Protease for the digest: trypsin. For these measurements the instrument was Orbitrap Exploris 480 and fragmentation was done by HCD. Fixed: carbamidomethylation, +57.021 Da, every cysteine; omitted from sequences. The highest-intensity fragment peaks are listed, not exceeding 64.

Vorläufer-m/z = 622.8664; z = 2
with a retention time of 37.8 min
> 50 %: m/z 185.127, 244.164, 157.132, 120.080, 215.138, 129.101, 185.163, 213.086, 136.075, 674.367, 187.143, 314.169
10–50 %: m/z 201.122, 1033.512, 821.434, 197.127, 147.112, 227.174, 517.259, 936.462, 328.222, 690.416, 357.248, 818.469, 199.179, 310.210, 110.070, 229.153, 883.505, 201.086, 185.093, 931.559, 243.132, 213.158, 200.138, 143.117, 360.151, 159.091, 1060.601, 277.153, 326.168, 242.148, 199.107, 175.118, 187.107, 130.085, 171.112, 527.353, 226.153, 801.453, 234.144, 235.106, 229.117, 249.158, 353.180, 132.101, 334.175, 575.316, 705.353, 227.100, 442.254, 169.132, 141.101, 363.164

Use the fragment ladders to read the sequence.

The uncharged mass of the precursor at m/z 622.8664 (2+) is 1243.718 Da.

With water plus a proton (19.018) as the starting point, the y ladder from the C-terminus reads:
y1 147.112: +128.094 = K
y2 244.164: +97.052 = P
y3 357.248: +113.084 = L/I
y5 527.353: +170.105 = possibly A + V, or G + L/I (order not shown)
y6 690.416: +163.063 = Y
y7 818.469: +128.053 = Q
y8 931.559: +113.090 = L/I
y9 1060.601: +129.042 = E
Step from the last y ion to MH+: 184.12 = possibly A + L/I (order not shown)

b series, read from the N-terminus, starting from a proton (1.007):
b2 185.127: +184.120 = possibly A + L/I (order not shown)
b3 314.169: +129.042 = E

These singly charged ions give only part of the sequence: [184.120 Da]ELQY[170.105 Da]LPK. Leu and Ile weigh the same, so both are written L.

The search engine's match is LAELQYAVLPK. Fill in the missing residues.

LA weighs 184.121, for the gap of 184.120.
AV weighs 170.106, for the gap of 170.105.
Total: 1243.718 Da calculated, 1243.718 Da from the precursor.

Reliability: 0.99
Peak assignments: 147.112 [y1 +K], 244.164 [y2 +P], 357.248 [y3 +L], 527.353 [y5 +AV], 690.416 [y6 +Y], 818.469 [y7 +Q], 931.559 [y8 +L], 1060.601 [y9 +E], 185.127 [b2 +LA], 314.169 [b3 +E], 129.101 [y1-H2O], 130.085 [y1-NH3], 226.153 [y2-H2O], 801.453 [y7-NH3], 157.132 [a2], 310.210 [internal-VLP], 334.175 [internal-YAV], 363.164 [internal-QYA], 136.075 [immonium Y]